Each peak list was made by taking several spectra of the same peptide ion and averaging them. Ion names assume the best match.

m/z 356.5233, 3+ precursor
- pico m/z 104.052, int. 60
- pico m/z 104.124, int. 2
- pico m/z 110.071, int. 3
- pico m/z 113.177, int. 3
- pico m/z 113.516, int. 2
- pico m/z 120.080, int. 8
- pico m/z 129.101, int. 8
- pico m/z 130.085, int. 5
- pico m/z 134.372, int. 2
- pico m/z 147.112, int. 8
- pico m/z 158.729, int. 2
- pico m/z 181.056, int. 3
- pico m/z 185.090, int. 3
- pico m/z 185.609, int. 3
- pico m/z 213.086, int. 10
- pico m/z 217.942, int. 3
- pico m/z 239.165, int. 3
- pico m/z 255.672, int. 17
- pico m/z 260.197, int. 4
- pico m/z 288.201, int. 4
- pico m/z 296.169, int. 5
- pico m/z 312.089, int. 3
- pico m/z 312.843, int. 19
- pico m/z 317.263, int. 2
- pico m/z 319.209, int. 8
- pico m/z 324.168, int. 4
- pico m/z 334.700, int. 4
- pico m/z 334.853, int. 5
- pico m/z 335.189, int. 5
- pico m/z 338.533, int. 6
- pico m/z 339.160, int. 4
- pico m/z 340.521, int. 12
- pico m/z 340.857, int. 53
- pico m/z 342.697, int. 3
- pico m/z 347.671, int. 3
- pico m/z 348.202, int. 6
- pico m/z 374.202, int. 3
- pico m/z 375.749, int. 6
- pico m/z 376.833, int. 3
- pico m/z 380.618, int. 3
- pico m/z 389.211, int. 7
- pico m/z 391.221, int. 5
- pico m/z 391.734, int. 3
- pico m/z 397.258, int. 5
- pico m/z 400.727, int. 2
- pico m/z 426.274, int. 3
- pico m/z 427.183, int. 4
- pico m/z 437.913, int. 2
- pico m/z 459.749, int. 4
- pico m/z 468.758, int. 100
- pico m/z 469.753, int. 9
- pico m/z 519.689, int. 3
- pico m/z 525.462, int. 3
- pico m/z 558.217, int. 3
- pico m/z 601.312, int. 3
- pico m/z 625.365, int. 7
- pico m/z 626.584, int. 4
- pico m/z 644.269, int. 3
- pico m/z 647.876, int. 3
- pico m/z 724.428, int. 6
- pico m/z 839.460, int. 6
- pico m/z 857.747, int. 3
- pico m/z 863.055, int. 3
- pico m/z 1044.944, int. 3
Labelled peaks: 147.112 is y1 +K, 260.197 is y2 +I, 397.258 is y3 +H, 255.672 is y4(2+) +L, 625.365 is y5 +D, 724.428 is y6 +V, 839.460 is y7 +D, 468.758 is y8(2+) +P, 312.843 is y8(3+), 558.217 is b5, 129.101 is y1-H2O, 130.085 is y1-NH3, 459.749 is y8-H2O(2+), 185.090 is int(PD-CO), 213.086 is int(PD), 427.183 is int(PDVD), 104.052 is immonium M, 110.071 is immonium H
Top candidate: MPDVDLHIK (99%)
Matched intensity: 54%

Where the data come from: Derived from Mus musculus. Ions fragmented via HCD.